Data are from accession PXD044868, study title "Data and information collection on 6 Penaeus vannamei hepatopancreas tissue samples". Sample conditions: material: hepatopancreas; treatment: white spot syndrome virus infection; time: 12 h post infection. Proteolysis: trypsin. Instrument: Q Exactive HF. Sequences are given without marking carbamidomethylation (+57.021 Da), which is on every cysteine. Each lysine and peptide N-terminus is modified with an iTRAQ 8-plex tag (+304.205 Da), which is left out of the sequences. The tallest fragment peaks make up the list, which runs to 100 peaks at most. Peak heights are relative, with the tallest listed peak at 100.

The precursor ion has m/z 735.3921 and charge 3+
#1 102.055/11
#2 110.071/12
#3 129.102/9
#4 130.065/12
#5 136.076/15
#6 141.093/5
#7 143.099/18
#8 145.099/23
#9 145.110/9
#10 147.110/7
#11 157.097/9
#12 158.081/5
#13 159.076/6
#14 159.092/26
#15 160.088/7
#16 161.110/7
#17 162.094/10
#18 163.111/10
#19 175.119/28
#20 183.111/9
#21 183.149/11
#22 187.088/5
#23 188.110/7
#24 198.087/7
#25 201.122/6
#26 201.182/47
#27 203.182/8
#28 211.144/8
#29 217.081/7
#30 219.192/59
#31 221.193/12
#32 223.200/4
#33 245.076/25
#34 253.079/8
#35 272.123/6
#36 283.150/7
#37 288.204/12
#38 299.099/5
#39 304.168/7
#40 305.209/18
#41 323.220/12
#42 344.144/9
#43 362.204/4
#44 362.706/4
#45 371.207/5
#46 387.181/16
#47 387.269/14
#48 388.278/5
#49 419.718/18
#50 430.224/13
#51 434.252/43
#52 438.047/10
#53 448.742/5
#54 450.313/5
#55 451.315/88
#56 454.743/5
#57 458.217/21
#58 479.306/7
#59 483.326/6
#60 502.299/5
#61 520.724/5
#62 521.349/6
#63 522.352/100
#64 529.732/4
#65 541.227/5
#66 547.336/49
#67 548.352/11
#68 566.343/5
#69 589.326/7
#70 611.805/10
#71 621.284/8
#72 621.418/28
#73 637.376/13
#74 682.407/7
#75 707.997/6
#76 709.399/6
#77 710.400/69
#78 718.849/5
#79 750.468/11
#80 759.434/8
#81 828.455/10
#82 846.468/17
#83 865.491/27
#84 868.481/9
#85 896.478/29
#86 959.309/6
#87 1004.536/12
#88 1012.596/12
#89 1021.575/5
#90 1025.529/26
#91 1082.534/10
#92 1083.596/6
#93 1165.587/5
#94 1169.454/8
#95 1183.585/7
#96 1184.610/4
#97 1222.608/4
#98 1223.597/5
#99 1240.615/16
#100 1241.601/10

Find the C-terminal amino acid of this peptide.
The residue is lysine (K).

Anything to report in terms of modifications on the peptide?
No, none to report.

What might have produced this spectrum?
{"EIYWEGTGVDEVAK": "99%"}

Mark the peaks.
imm(E)	102.055
internal-GV-CO	129.102
imm(Y)	136.076
internal-GV	157.097
internal-GT	159.076
imm(W)	159.092
internal-DE-CO	217.081
internal-DE	245.076
internal-GVD	272.123
tag ion	305.209
internal-VDE	344.144
b1	434.252
y1	451.315
y2	522.352
b2	547.336
y3	621.418
a3	682.407
b3	710.400
y4	750.468
y5	865.491
a4	868.481
b4	896.478
y7-NH3	1004.536
y7	1021.575
b5	1025.529
b6	1082.534
b7-H2O	1165.587
b7	1183.585
b8-H2O	1222.608
b8	1240.615